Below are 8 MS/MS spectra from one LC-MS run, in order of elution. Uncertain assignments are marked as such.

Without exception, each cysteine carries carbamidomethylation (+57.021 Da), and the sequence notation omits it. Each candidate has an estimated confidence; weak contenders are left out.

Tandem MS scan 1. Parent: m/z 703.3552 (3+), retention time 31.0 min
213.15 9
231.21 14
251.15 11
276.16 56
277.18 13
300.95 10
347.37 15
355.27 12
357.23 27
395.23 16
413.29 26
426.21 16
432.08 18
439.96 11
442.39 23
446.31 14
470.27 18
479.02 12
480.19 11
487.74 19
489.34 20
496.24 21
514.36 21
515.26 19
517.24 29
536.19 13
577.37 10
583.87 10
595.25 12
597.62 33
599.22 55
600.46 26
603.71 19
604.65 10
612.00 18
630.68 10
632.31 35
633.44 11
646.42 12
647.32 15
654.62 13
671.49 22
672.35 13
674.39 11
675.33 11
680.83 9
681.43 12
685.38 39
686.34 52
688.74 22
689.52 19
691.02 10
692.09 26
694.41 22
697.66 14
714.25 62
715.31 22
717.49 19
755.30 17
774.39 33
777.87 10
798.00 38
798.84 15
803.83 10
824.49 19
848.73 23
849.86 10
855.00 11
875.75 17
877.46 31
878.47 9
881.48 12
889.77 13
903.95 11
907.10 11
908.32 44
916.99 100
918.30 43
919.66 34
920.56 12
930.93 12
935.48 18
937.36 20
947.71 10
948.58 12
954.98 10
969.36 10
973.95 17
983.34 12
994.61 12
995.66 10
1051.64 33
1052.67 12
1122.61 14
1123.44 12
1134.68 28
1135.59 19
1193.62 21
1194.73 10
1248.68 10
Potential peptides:
* FKHTPHLLGEAYN[Deamidated]WHTR, 0.98
Precursor error: +2.4 ppm; Backbone bonds with an ion: 7 of 16; Order not shown by the fragments: F1-T4, P5-H6, G9-E10, W14-R17
Peaks accounted for:
276.16 → y2+ or b2+
395.23 → b3-H2O+ or y3-H2O+
413.29 → y3+ or b3+
487.74 → b8++
496.24 → b4-H2O+
514.36 → b4+
599.22 → y4+
680.83 → y11++
714.25 → y5+
715.31 → y5+ 13C
755.30 → b13++
798.00 → y13++
848.73 → y14++ or b14++
877.46 → y6+
878.47 → y6+ 13C
916.99 → y15++ or b15++
948.58 → y7+

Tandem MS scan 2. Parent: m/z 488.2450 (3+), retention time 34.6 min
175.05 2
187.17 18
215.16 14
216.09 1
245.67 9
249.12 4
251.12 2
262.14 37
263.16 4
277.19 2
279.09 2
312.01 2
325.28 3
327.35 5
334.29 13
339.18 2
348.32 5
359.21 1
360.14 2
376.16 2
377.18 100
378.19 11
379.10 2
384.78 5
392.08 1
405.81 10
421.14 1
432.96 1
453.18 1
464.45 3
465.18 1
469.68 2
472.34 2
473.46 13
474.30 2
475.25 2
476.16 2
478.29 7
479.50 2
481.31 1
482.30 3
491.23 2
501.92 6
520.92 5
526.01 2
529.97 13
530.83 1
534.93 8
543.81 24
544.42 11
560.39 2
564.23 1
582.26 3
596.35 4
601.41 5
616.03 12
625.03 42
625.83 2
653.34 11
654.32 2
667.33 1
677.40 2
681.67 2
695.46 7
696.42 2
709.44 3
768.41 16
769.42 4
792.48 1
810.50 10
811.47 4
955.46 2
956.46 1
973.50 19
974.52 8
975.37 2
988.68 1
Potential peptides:
* TIEHTIDYLN[Deamidated]SR, 0.99
Precursor error: +2.2 ppm; Backbone bonds with an ion: 7 of 11; Order not shown by the fragments: T1-I2, E3-T5, S11-R12
Peaks accounted for:
187.17 → a2+
215.16 → b2+
245.67 → y4++
262.14 → y2+
348.32 → b6++
377.18 → y3+
378.19 → y3+ 13C
384.78 → y6++
405.81 → b7++
478.29 → b8-H2O++
543.81 → b9++
582.26 → b5+
601.41 → b10++
616.03 → y10-H2O++
625.03 → y10++
653.34 → y5+
654.32 → y5+ 13C
695.46 → b6+
696.42 → b6+ 13C
768.41 → y6+
769.42 → y6+ 13C
810.50 → b7+
811.47 → b7+ 13C
955.46 → b8-H2O+
956.46 → b8-H2O+ 13C
973.50 → b8+
974.52 → b8+ 13C

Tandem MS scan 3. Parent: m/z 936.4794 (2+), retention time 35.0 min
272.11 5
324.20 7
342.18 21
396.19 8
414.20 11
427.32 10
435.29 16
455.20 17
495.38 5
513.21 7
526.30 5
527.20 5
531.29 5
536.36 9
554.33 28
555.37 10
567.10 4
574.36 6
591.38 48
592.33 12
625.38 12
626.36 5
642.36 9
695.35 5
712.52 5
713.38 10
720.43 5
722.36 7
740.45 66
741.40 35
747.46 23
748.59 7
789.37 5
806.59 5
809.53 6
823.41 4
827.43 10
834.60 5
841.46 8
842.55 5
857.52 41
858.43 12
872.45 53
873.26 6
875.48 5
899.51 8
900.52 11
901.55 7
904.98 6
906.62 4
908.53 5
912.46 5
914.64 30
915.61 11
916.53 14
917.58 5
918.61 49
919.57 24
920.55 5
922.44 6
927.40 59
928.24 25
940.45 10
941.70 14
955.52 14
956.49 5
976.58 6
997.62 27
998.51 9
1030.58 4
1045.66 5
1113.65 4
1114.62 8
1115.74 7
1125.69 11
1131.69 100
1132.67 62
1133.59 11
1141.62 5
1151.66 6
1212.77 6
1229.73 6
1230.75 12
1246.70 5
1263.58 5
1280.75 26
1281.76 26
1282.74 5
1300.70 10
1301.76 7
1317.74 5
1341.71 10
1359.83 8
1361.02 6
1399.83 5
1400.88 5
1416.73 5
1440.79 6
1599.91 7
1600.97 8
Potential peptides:
* FGHLVADTNPVEYRPR picked at isotope +1, 0.80
* FGHLVADTNPVEYR[Deamidated]PR, 0.10
Taxon: Cutibacterium granulosum
Peaks accounted for, assuming the first:
272.11 → y2+
324.20 → b3-H2O+
342.18 → b3+
427.32 → a4+
455.20 → b4+
526.30 → a5+
536.36 → b5-H2O+
554.33 → b5+
555.37 → b5+ 13C
574.36 → y4-NH3+
591.38 → y4+
592.33 → y4+ 13C
625.38 → b6+
626.36 → b6+ 13C
720.43 → y5+
722.36 → b7-H2O+
740.45 → b7+
741.40 → b7+ 13C
823.41 → b8-H2O+
841.46 → b8+
842.55 → b8+ 13C
899.51 → y7-NH3+
916.53 → y7+
917.58 → y7+ 13C
927.40 → precursor-H2O++
955.52 → b9+
956.49 → b9+ 13C
1030.58 → y8+
1113.65 → y9-H2O+
1114.62 → y9-NH3+
1115.74 → y9-NH3+ 13C
1131.69 → y9+
1132.67 → y9+ 13C
1151.66 → b11+
1229.73 → y10-NH3+
1246.70 → y10+
1263.58 → b12-NH3+
1280.75 → b12+
1281.76 → b12+ 13C
1300.70 → y11-NH3+
1301.76 → y11-NH3+ 13C
1317.74 → y11+
1399.83 → y12-NH3+
1400.88 → y12-NH3+ 13C
1416.73 → y12+
1599.91 → b14+
1600.97 → b14+ 13C

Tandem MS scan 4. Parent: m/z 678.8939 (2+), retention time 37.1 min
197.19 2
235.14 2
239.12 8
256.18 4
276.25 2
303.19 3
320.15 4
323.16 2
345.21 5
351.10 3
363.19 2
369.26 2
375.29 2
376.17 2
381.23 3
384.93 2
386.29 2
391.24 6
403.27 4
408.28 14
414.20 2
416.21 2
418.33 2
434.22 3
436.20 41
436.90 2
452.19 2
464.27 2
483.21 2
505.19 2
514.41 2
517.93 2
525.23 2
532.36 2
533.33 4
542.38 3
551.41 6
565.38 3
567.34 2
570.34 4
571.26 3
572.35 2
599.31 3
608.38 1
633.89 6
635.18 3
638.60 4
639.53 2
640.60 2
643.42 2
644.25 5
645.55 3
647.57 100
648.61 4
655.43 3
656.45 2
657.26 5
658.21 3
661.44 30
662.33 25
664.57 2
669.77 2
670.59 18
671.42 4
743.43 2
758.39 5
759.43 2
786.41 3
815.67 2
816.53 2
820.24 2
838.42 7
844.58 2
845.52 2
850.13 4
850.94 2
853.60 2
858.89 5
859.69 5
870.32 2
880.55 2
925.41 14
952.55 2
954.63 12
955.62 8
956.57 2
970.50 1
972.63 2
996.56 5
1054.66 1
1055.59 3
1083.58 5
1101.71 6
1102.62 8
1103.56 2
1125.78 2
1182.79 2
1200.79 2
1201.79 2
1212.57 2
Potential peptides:
* VRFPVTSGPLAGR, 0.99
Precursor error: +4.3 ppm; Backbone bonds with an ion: 8 of 12; Taxon: Cutibacterium granulosum; Order not shown by the fragments: V1-R2, P4-V5, G8-P9, G12-R13
Peaks accounted for:
239.12 → b2-NH3+
256.18 → b2+
303.19 → y3+
375.29 → a3+
386.29 → b3-NH3+
403.27 → b3+
416.21 → y4+
483.21 → b4-NH3+
570.34 → y6+
599.31 → b5+
657.26 → y7+
758.39 → y8+
759.43 → y8+ 13C
954.63 → y10+
955.62 → y10+ 13C
1083.58 → y11-H2O+
1101.71 → y11+
1125.78 → b11+

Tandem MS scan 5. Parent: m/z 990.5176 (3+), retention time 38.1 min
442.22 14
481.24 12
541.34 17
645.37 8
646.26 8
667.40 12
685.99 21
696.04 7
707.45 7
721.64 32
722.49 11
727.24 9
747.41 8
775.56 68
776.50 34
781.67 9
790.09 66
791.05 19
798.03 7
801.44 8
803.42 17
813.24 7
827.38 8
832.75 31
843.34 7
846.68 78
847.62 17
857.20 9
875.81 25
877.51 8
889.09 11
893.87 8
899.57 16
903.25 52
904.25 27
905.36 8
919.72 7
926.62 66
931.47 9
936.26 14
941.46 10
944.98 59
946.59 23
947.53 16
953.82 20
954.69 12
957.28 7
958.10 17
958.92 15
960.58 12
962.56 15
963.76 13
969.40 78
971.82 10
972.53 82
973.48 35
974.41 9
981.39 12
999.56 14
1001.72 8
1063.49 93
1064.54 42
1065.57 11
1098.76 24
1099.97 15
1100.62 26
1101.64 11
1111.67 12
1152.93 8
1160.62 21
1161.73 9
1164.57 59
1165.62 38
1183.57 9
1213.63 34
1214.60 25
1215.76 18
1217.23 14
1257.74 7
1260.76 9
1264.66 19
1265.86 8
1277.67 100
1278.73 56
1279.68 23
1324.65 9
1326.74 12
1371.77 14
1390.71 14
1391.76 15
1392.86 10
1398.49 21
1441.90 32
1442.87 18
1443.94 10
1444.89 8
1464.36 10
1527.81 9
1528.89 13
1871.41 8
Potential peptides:
* RGVEVPHPLISANAHIITPYHQTM[Oxidation]DR picked at isotope +1, 0.95
Backbone bonds with an ion: 12 of 25; Taxon: Cutibacterium granulosum; Order not shown by the fragments: R1-E4, P6-H7, P8-I10, S11-A12, P19-Y20, H21-R26
Peaks accounted for:
442.22 → b4+
541.34 → b5+
685.99 → b13++
696.04 → y11++
721.64 → b14++
747.41 → a7+
775.56 → b7+
776.50 → b7+ 13C
790.09 → b15++
803.42 → y6+
843.34 → y22+++
846.68 → b16++
857.20 → y14++
903.25 → b17++
936.26 → y16++
953.82 → b18++
1063.49 → y8+
1064.54 → y8+ 13C
1098.76 → b10+
1164.57 → y9+
1165.62 → y9+ 13C
1257.74 → b23-H2O++
1277.67 → y10+
1278.73 → y10+ 13C
1390.71 → y11+
1391.76 → y11+ 13C
1441.90 → b14+
1442.87 → b14+ 13C
1527.81 → y12+

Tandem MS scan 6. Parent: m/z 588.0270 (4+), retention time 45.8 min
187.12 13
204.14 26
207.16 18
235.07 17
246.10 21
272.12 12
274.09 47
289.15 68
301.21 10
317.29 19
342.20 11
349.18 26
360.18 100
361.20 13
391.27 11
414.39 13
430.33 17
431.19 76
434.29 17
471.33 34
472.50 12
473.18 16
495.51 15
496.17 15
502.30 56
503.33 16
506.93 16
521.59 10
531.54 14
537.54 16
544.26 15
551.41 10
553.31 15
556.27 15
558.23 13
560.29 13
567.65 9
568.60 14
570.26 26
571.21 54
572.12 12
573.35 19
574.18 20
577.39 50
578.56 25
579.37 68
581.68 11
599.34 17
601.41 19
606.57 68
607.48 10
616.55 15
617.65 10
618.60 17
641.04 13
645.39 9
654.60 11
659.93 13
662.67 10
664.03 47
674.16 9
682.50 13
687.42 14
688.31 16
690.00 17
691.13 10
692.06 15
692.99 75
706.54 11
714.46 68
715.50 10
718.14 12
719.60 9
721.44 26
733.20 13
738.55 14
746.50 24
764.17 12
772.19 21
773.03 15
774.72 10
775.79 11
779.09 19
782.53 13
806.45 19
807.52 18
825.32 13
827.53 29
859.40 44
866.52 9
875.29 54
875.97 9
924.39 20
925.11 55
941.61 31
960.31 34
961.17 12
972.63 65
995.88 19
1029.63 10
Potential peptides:
* SWNN[Deamidated]VHTVYTHGYGMVAAAGGR, 0.20
* SWN[Deamidated]NVHTVYTHGYGMVAAAGGR, 0.20
Peaks accounted for, assuming the first:
246.10 → a2+
272.12 → y3-NH3+
274.09 → b2+
289.15 → y3+
342.20 → y4-H2O+
360.18 → y4+
361.20 → y4+ 13C
431.19 → y5+
502.30 → y6+
503.33 → y6+ 13C
601.41 → y7+
664.03 → b18+++
692.99 → y20+++
875.29 → b15++
924.39 → b16++ or y18++
960.31 → b17++

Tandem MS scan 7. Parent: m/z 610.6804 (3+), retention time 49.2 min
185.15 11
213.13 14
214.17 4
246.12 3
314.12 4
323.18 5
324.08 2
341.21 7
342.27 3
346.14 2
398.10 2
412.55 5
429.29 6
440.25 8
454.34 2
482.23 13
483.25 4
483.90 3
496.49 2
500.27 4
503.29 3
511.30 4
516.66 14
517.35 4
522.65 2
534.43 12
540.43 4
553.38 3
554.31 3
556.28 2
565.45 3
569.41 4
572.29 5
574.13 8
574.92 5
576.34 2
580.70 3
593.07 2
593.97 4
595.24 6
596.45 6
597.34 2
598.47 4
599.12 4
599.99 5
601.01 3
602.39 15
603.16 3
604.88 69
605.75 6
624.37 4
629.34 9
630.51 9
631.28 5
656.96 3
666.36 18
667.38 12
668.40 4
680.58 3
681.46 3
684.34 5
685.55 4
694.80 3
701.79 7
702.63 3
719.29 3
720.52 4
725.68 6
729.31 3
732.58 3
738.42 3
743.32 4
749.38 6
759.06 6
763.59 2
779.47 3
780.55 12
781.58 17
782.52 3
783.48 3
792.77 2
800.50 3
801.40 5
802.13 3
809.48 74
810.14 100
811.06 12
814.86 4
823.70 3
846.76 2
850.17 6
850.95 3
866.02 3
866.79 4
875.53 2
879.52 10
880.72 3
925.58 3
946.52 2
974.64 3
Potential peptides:
* VLTDAAIN[Deamidated]GKTDTLVGLK, 0.85
Precursor error: +2.6 ppm; Backbone bonds with an ion: 7 of 17; Taxon: Cutibacterium granulosum; Order not shown by the fragments: V1-L2, A6-I7, K10-K18
Peaks accounted for:
185.15 → a2+
213.13 → b2+
314.12 → b3+
429.29 → b4+
482.23 → b5-H2O+
483.25 → b5-H2O+ 13C
500.27 → b5+
516.66 → y10++
604.88 → precursor-H2O+++
666.36 → b7-H2O+ or y13++
684.34 → b7+
781.58 → b8-H2O+
782.52 → b8-H2O+ 13C
809.48 → y16++
974.64 → y9+

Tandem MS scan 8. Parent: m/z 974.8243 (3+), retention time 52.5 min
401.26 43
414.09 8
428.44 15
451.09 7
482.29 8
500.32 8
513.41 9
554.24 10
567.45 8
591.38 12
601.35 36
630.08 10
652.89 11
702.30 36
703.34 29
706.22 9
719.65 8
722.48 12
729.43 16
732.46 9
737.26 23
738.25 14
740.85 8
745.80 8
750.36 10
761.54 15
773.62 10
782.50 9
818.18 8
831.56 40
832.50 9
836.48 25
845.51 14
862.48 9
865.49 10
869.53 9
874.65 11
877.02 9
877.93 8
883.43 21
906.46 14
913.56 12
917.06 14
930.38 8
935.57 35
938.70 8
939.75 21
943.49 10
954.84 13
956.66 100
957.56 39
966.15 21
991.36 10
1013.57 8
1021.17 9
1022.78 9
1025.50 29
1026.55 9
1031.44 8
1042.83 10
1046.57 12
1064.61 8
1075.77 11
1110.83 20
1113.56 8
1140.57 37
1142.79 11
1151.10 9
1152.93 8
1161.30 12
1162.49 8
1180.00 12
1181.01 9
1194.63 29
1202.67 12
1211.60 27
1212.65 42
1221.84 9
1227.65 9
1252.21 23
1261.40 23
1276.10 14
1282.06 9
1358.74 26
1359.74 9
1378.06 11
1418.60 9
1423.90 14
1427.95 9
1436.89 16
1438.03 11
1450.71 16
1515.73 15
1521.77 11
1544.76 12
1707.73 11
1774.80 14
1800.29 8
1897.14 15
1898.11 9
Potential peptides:
* ASDVVTRPGPVGIQWFADGHETTVPER picked at isotope +1, 0.85
Backbone bonds with an ion: 13 of 26; Order not shown by the fragments: A1-R7, P10-Q14, G19-H20, P25-R27
Peaks accounted for:
401.26 → y3+
414.09 → b8++
482.29 → y4-H2O+
500.32 → y4+
513.41 → y9++
601.35 → y5+
702.30 → y6+
729.43 → b7+
782.50 → b15++
831.56 → y7+
832.50 → y7+ 13C
865.49 → b9-H2O+
883.43 → b9+
1025.50 → y9+
1026.55 → y9+ 13C
1110.83 → b21++
1140.57 → y10+
1161.30 → b22++
1202.67 → b23-H2O++
1211.60 → y11+
1252.21 → b24-H2O++
1261.40 → b24++
1358.74 → y12+
1359.74 → y12+ 13C
1544.76 → y13+
1897.14 → b18+
1898.11 → b18+ 13C

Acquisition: Species: Cutibacterium granulosum DSM 20700. Protein cleavage by trypsin. Recorded with CID fragmentation (instrument: Orbitrap Fusion Lumos). Expect fragment mass errors of up to 0.5 m/z.